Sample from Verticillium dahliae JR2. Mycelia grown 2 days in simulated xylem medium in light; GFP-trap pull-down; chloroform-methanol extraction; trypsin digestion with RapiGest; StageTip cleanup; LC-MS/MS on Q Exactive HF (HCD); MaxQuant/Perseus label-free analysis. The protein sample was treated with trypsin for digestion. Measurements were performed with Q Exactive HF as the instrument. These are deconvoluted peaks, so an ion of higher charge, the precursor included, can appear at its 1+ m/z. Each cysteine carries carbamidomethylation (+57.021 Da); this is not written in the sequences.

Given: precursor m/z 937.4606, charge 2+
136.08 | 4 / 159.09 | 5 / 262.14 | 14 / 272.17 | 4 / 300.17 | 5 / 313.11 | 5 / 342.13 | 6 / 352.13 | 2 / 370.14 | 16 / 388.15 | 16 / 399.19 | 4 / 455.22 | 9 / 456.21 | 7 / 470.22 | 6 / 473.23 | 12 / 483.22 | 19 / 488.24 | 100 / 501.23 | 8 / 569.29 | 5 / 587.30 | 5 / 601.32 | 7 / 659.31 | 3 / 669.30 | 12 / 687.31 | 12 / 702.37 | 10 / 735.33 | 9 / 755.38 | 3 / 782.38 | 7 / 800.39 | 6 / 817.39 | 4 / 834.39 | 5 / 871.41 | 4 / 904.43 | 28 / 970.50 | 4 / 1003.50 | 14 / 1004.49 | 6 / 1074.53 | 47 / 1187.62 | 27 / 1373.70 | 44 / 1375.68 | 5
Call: DGTGGIWIAVSDTLPEDK (0.99)
Backbone bonds with an ion: 11 of 17 | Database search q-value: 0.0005 | Protein match: Amine oxidase domain-containing protein (BJF96_g5050, A0A2J8ECS8) | Organism: Verticillium dahliae | Precursor neutral mass: 1872.907 Da
Peak identities:
136.08 | 4 (n/a) / 159.09 | 5 (W immonium) / 262.14 | 14 (y2+) / 272.17 | 4 (IW-CO internal) / 300.17 | 5 (IW internal) / 313.11 | 5 (b4-H2O+) / 342.13 | 6 (PED internal) / 352.13 | 2 (n/a) / 370.14 | 16 (b5-H2O+) / 388.15 | 16 (b5+) / 399.19 | 4 (n/a) / 455.22 | 9 (n/a) / 456.21 | 7 (n/a) / 470.22 | 6 (y4-H2O+) / 473.23 | 12 (a6+) / 483.22 | 19 (b6-H2O+) / 488.24 | 100 (y4+) / 501.23 | 8 (b6+) / 569.29 | 5 (n/a) / 587.30 | 5 (n/a) / 601.32 | 7 (y5+) / 659.31 | 3 (n/a) / 669.30 | 12 (b7-H2O+) / 687.31 | 12 (b7+) / 702.37 | 10 (y6+) / 735.33 | 9 (n/a) / 755.38 | 3 (n/a) / 782.38 | 7 (b8-H2O+) / 800.39 | 6 (b8+) / 817.39 | 4 (y7+) / 834.39 | 5 (n/a) / 871.41 | 4 (n/a) / 904.43 | 28 (y8+) / 970.50 | 4 (b10+) / 1003.50 | 14 (y9+) / 1004.49 | 6 (n/a) / 1074.53 | 47 (y10+) / 1187.62 | 27 (y11+) / 1373.70 | 44 (y12+) / 1375.68 | 5 (n/a)